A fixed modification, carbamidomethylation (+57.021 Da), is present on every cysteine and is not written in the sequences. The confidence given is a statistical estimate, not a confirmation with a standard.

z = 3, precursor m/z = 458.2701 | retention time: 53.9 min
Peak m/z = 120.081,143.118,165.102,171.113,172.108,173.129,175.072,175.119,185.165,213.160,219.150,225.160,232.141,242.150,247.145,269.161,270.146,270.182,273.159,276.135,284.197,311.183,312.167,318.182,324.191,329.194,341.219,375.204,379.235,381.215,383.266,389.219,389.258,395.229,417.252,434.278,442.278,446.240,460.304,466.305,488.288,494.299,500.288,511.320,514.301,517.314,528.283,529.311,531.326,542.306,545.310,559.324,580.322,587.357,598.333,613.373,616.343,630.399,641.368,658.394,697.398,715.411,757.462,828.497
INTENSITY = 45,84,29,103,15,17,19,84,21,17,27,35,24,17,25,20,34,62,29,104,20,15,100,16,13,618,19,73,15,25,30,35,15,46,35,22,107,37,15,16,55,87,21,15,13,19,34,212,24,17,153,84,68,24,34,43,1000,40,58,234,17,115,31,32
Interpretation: VAVFQLVSSLPGR
Confidence in the match: 99%
Elemental formula: C63H105N17O17 | Bond coverage: 11 of 12 | Protein's organism: Homo sapiens | Measured neutral mass: 1371.788 Da | Residues the ladder does not order: V1-A2
Ion assignments: 616.343 (y6), 329.194 (y3), 658.394 (b6), 529.311 (y5), 545.310 (b5), 715.411 (y7), 442.278 (y4), 276.135 (int FQ), 171.113 (b2), 312.167 (y3-NH3), 143.118 (a2), 175.119 (y1), 375.204 (int VFQ), 270.182 (b3), 641.368 (b6-NH3), 488.288 (int VFQL), 120.081 (immonium F), 630.399 (a6), 446.240 (int AVFQ), 389.219 (int FQL), 417.252 (b4), 528.283 (b5-NH3), 598.333 (y6-H2O), 828.497 (y8), 757.462 (b7), 165.102 (y3++), 219.150 (int VF-CO), 247.145 (int VF), 232.141 (y2), 185.165 (int LV-CO), 175.072 (int SS), 341.219 (int QLV), 517.314 (a5), 697.398 (y7-H2O), 242.150 (int QL), 213.160 (int LV), 318.182 (int AVF), 389.258 (a4), 311.183 (y3-H2O)

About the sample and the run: This one is from Homo sapiens. The peptides come from proteins digested with trypsin. Fragmentation by HCD.